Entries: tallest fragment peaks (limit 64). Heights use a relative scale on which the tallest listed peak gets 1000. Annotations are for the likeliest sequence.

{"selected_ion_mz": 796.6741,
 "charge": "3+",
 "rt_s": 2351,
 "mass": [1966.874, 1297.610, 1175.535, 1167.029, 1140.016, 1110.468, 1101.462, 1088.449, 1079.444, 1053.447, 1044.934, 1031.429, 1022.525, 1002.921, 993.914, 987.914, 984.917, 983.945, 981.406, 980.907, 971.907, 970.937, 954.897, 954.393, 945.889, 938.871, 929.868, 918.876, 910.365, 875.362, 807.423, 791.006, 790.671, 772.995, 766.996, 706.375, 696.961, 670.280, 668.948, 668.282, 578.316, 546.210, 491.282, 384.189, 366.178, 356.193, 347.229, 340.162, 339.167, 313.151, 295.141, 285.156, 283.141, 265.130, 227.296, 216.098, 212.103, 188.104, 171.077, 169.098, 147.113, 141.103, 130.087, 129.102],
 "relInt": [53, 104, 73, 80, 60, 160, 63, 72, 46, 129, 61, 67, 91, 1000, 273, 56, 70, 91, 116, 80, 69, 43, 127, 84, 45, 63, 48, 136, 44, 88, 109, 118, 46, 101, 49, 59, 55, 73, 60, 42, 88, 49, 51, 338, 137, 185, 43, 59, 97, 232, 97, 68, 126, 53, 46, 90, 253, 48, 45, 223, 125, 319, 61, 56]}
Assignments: 147.113 is y1 +K, 347.229 is y3 +TV, 491.282 is y5 +GS, 578.316 is y6 +S, 706.375 is y7 +Q, 807.423 is y8 +T, 1297.610 is y13, 875.362 is y18++, 918.876 is y19++ +S, 954.393 is y20++ +A, 1002.921 is y21++ +P, 1053.447 is y22++ +T, 1110.468 is y23++ +N, 772.995 is y24+++ +P, 169.098 is b2 +AP, 283.141 is b3 +N, 384.189 is b4 +T, 129.102 is y1-H2O, 130.087 is y1-NH3, 910.365 is y19-NH3++, 993.914 is y21-H2O++, 1044.934 is y22-NH3++, 1101.462 is y23-H2O++, 265.130 is b3-H2O, 366.178 is b4-H2O, 141.103 is a2, 356.193 is a4, 790.671 is precursor-H2O+++, 791.006 is precursor-NH3+++, 188.104 is internal NT-CO, 212.103 is internal PN, 216.098 is internal NT, 295.141 is internal PNT-H2O, 313.151 is internal PNT, 954.897 is y20++ isotope
Top hit: APNTPASGANGDGSMSQTQSGSTVK with a calcium ion in place of two protons (+37.947 Da) (unlocalised) (0.90)
Protein's organism: Achromobacter lyticus; Neutral mass: 2387.000 Da

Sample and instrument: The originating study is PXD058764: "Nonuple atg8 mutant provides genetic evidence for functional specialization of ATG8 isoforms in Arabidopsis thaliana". The material is from Arabidopsis thaliana. Experimental condition: strain: Col-0; material: seedlings, 7-day-old; extract: streptavidin pull-down of biotinylated proteins, on-bead trypsin digest. The proteins were cleaved with trypsin. How were the spectra acquired? On Orbitrap Exploris 480, using HCD.